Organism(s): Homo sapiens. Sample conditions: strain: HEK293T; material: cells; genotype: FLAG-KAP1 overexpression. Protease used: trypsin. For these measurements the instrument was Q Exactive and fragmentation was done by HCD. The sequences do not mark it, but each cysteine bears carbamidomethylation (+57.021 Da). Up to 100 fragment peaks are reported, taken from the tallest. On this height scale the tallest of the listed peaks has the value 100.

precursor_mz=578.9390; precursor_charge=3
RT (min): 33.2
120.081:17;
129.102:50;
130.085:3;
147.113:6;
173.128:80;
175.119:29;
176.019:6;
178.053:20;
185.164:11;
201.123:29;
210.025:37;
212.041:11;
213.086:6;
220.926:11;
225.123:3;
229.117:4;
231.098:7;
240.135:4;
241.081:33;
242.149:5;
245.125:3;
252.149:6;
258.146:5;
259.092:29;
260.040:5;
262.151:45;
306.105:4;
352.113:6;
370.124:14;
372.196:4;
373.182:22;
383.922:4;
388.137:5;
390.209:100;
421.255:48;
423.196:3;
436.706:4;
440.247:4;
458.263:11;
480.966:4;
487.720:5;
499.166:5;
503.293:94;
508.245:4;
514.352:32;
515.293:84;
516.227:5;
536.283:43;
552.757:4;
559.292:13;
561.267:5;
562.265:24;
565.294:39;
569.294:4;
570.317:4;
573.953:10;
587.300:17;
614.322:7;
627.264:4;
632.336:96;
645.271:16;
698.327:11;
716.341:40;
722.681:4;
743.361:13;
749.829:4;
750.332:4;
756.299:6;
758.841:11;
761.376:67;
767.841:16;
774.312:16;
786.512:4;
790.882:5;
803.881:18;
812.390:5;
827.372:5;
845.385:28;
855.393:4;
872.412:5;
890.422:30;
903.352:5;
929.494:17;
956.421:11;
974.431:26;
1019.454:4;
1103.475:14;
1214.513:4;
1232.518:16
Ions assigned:
* 175.119 = y1 +R
* 262.151 = y2 +S
* 390.209 = y3 +Q
* 503.293 = y4 +I
* 252.149 = y4^2
* 632.336 = y5 +E
* 761.376 = y6 +E
* 890.422 = y7 +E
* 1019.454 = y8 +E
* 767.841 = y12^2
* 201.123 = b2 +SL
* 458.263 = b4 +KE
* 587.300 = b5 +E
* 716.341 = b6 +E
* 845.385 = b7 +E
* 423.196 = b7^2
* 974.431 = b8 +E
* 487.720 = b8^2
* 1103.475 = b9 +E
* 1232.518 = b10 +E
* 245.125 = y2-NH3
* 372.196 = y3-H2O
* 373.182 = y3-NH3
* 614.322 = y5-H2O
* 743.361 = y6-H2O
* 872.412 = y7-H2O
* 436.706 = y7-H2O^2
* 758.841 = y12-H2O^2
* 440.247 = b4-H2O
* 569.294 = b5-H2O
* 698.327 = b6-H2O
* 827.372 = b7-H2O
* 956.421 = b8-H2O
* 1214.513 = b10-H2O
* 173.128 = a2
* 231.098 = internal-EE-CO
* 240.135 = internal-KE-H2O
* 241.081 = internal-EE-H2O
* 242.149 = internal-IQ
* 258.146 = internal-KE
* 259.092 = internal-EE
* 370.124 = internal-EEE-H2O
* 388.137 = internal-EEE
* 516.227 = internal-KEEE
First choice: SLKEEEEEEEIQSR
Confidence: secure
Modified residues: none
Error: -0.2 ppm
Explained intensity: 60%
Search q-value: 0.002
From protein: Pogo transposable element with KRAB domain (POGK, Q9P215)
Protein positions: 11-24
Termini: one end was not made by the enzyme
Stretches of unproven order: S1-L2, K3-E4